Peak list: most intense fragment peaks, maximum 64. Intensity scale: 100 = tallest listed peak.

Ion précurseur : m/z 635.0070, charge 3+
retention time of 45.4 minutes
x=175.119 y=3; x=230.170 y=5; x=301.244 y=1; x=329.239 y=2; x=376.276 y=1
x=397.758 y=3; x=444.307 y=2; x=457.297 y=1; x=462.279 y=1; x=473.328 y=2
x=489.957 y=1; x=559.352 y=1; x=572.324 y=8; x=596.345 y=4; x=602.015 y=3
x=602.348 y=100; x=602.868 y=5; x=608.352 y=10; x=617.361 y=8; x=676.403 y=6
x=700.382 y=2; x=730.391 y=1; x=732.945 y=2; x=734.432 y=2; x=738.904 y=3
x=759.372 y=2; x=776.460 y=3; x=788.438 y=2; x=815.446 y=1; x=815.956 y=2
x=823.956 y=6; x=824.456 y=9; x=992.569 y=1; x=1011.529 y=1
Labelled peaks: 175.119 = y1 +R | 397.758 = y4 2+ +VK[+229.1629]Y | 462.279 = y5 2+ +E | 329.239 = b1 +[+229.1629]-V | 457.297 = b2 +Q | 572.324 = b3 +D | 700.382 = b4 +Q | 992.569 = y6-H3PO4 | 617.361 = y8-H3PO4 2+ | 738.904 = y10-H3PO4 2+ | 1011.529 = b7-H3PO4 | 734.432 = b9-H3PO4 2+ | 815.956 = b10-H3PO4 2+ | 301.244 = a1 | 602.348 = parent-H3PO4 3+ | 230.170 = tag ion
Top candidate: [+229.1629]-VQDQLS[+79.9663]EVK[+229.1629]YR
Estimated confidence: 99%
Not ruled out: n/a
Mods: a TMT 6/10/11-plex tag on the N-terminus, phosphorylation on S6 and a TMT 6/10/11-plex tag on K9
Error: -1.4 ppm
Explained intensity: 70%
Neutral mass: 1901.999 Da
Stretches of unproven order: L5-S6, V8-Y10

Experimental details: The biological source of the sample is Mus musculus. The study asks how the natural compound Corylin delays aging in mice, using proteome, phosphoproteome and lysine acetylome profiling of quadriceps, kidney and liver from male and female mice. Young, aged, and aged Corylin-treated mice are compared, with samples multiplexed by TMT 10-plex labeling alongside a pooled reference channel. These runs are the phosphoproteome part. The peptides come from proteins digested with trypsin. Instrument | Orbitrap Fusion Lumos.